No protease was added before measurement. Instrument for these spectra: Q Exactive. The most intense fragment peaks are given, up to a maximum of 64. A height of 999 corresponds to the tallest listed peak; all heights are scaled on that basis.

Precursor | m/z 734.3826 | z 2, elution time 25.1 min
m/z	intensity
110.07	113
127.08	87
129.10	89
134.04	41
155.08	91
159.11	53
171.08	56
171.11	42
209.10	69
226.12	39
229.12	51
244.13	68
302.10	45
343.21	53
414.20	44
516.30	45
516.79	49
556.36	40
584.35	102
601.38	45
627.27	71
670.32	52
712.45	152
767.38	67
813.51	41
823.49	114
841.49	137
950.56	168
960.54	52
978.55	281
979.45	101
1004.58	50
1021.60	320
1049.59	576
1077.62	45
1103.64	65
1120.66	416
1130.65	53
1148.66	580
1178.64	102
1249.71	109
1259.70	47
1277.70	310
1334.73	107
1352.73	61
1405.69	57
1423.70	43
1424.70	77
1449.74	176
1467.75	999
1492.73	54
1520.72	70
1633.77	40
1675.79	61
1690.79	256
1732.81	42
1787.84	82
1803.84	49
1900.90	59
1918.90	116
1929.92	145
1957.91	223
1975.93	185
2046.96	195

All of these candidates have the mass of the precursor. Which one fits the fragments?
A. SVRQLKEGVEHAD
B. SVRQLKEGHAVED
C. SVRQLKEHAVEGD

C, which is SVRQLKEHAVEGD.

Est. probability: 0.99
Ions assigned: 110.07 = H immonium, 134.04 = y1, 159.11 = a2, 302.10 = y3-H2O, 343.21 = b3, 516.30 = b9-H2O²⁺, 516.79 = b9-H2O²⁺+i, 556.36 = a5, 584.35 = b5, 627.27 = y6, 712.45 = b6, 823.49 = b7-H2O, 841.49 = b7, 960.54 = b8-H2O, 978.55 = b8, 1049.59 = b9, 1120.66 = a10, 1130.65 = b10-H2O, 1148.66 = b10, 1249.71 = a11, 1259.70 = b11-H2O, 1277.70 = b11, 1334.73 = b12, 1467.75 = precursor